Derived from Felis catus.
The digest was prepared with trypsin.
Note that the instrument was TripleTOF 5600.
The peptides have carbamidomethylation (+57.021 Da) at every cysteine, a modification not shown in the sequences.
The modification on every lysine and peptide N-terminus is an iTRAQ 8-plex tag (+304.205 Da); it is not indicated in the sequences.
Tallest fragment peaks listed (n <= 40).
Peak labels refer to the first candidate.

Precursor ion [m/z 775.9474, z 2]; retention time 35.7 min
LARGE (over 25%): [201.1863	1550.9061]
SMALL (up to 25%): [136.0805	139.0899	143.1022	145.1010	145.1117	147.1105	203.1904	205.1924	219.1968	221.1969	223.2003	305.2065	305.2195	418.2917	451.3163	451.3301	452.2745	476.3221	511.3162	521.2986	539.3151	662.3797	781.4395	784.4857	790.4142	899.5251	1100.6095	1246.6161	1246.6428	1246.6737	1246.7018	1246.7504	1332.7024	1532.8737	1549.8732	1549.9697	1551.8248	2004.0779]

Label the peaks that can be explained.
| m/z | ion |
|---|---|
| 451.3163 | y1 |
| 899.5251 | y5 |
| 452.2745 | b1 |
| 539.3151 | b2 |
| 781.4395 | b4 |
| 1100.6095 | b7 |
| 521.2986 | b2-H2O |
| 511.3162 | a2 |
| 1550.9061 | parent |

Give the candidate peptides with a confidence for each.
FSIEFTAK (prob. 0.98)

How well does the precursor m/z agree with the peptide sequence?
The calculated m/z comes out at 775.9556, for an error of -10.5 ppm.